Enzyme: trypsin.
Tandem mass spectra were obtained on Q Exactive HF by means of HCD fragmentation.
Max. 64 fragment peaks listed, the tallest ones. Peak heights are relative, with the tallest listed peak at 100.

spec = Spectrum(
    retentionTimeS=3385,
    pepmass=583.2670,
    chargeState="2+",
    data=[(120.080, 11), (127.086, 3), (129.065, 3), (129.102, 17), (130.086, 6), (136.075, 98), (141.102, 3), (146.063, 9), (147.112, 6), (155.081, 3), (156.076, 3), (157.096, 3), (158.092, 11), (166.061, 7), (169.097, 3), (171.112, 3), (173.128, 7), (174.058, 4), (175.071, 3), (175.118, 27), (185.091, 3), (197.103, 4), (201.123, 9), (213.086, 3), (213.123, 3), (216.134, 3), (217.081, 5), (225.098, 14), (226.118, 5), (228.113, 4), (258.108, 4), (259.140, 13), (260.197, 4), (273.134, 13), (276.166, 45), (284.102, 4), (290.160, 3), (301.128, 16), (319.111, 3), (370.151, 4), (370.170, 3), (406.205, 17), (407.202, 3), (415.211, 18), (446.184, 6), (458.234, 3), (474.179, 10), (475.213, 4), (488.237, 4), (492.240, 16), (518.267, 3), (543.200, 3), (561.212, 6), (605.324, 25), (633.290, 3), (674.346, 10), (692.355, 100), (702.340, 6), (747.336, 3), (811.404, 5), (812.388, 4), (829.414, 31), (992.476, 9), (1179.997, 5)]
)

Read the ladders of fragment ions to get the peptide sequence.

The precursor has m/z 583.2670 and charge 2+, which gives a neutral mass of 1164.519 Da.

Beginning at water plus a proton (19.018), read the y ions from the C-terminus:
y1 175.118: +156.100 = R
y2 276.166: +101.048 = T
y4 492.240: +216.074 = a mass that would fit D + T, or E + S
y5 605.324: +113.084 = L/I
y6 692.355: +87.031 = S
y7 829.414: +137.059 = H
y8 992.476: +163.062 = Y
The gap from the last y ion to the whole peptide (MH+) is 173.05, which corresponds to M with the terminal +42.01

Beginning at a proton (1.007), read the b ions from the N-terminus:
b1 174.058: +173.051 = M with the terminal +42.01
b3 474.179: +300.121 = a mass that would fit H + Y, or N + W
b4 561.212: +87.033 = S

Sequence with mass gaps: [+42.0106]-MYHSL(216.074 Da)TR. L = Leu or Ile.

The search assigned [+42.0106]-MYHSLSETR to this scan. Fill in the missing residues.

SE weighs 216.075, for the gap of 216.074.
The peptide's calculated mass is 1164.523 Da.

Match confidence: 0.99
Fragment ions: 692.355 is y6 | 136.075 is immonium Y | 276.166 is y2 | 829.414 is y7 | 175.118 is y1 | 605.324 is y5 | 415.211 is y7(2+) | 406.205 is y7-H2O(2+) | 301.128 is int(YH) | 492.240 is y4 | 225.098 is int(HS) | 259.140 is y2-NH3 | 273.134 is int(YH-CO) | 158.092 is y1-NH3 | 474.179 is b3 | 674.346 is y6-H2O | 146.063 is a1 | 992.476 is y8 | 201.123 is int(SL) | 173.128 is int(SL-CO) | 561.212 is b4 | 446.184 is a3 | 811.404 is y7-H2O | 217.081 is int(SE) | 812.388 is y7-NH3 | 174.058 is b1 | 475.213 is y4-NH3 | 197.103 is int(HS-CO) | 543.200 is b4-H2O | 319.111 is b2-H2O